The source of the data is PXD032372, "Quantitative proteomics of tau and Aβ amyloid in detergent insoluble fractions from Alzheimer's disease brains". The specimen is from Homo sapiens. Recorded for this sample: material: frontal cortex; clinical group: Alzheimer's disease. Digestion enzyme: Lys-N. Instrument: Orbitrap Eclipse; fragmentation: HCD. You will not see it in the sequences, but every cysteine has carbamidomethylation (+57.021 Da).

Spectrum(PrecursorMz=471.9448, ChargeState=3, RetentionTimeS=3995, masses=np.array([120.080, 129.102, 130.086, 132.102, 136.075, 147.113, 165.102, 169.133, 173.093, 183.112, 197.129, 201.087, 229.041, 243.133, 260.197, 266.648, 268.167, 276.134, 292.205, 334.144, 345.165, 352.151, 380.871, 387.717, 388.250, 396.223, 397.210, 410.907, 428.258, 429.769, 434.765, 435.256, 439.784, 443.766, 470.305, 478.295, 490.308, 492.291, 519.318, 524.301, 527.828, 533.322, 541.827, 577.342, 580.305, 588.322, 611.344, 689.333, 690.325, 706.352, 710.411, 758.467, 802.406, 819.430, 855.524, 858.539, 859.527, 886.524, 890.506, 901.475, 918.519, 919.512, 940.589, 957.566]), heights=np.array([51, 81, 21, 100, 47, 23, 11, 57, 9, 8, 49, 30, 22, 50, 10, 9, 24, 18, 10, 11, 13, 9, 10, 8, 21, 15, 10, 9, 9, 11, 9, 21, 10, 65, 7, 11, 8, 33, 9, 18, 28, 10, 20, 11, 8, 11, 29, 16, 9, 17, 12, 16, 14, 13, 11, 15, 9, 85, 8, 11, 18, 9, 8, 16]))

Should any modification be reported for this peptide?
No, none.

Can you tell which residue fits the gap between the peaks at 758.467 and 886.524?
The gap amounts to 128.057; the matching residue is glutamine (Q) at residue mass 128.059.

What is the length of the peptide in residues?
12 amino acid residues.

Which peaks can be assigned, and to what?
132.102 [y1], 886.524 [b7], 443.766 [b7 2+], 120.080 [immonium F], 243.133 [y2-H2O], 492.291 [b8 2+], 268.167 [internal-PVA], 435.256 [b7-NH3 2+], 541.827 [b9 2+], 758.467 [b6], 396.223 [internal-QPVA], 577.342 [b10 2+], 397.210 [internal-PVAE], 434.765 [b7-H2O 2+]

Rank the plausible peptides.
{"KRNVIFQPVAEL": "firm"}

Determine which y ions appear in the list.
y1.

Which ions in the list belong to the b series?
b6, b7, b8, b9 and b10.